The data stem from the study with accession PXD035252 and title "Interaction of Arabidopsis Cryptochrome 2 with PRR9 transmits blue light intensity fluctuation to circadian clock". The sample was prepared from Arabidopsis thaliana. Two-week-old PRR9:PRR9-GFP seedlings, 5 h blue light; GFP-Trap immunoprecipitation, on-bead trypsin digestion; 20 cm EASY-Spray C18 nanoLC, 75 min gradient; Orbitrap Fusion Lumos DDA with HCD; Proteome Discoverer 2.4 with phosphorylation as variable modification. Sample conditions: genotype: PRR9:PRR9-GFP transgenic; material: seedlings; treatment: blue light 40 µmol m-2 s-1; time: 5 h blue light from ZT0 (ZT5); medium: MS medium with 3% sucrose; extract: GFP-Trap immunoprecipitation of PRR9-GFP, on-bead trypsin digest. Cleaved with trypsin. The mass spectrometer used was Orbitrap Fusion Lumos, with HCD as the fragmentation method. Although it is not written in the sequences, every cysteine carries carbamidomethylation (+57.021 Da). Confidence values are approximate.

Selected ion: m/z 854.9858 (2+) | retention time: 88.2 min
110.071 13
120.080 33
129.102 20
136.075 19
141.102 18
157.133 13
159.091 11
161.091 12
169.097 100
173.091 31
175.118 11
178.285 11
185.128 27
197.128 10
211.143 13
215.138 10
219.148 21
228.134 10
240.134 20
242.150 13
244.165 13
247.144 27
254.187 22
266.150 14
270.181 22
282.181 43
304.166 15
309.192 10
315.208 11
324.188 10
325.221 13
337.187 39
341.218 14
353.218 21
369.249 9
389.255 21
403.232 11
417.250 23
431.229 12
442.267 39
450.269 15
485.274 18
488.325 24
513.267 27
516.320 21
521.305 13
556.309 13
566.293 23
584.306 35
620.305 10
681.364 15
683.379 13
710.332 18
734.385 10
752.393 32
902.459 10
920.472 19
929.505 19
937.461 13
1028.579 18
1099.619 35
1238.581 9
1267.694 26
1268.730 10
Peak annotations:
m/z 161.091: y(2)
m/z 442.267: y(5)
m/z 247.144: b(2)
m/z 403.232: b(4)
m/z 516.320: b(5)
m/z 929.505: b(10)
m/z 1028.579: b(11)
m/z 1099.619: b(12)
m/z 1267.694: b(14)
m/z 219.148: a(2)
m/z 488.325: a(5)
m/z 228.134: internal-GVA
m/z 240.134: internal-APA
m/z 266.150: internal-PAP
m/z 270.181: internal-VGL
m/z 282.181: internal-PAI
m/z 304.166: internal-FVG
m/z 337.187: internal-APAP
m/z 353.218: internal-APAI
m/z 417.250: internal-FVGL
m/z 450.269: internal-PAPAI
m/z 513.267: internal-PTTGGV
m/z 521.305: internal-PAPAIA
m/z 120.080: immonium F
Possible identities: {"VFVGLPTTGGVAPAPAIAA": "90%"}
Modified residues: none; Calculated monoisotopic mass: 1707.9560 Da; Precursor mass error: +0.6 ppm; Intensity explained: 44%; Bonds covered: 8 of 18; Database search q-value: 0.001; Source protein: Mitochondrial phosphate carrier protein 3, mitochondrial (MPT3, Q9FMU6); Location: 352-370; Residues the ladder does not order: V1-F2, V3-G4, P6-G10, P13-A14, P15-I17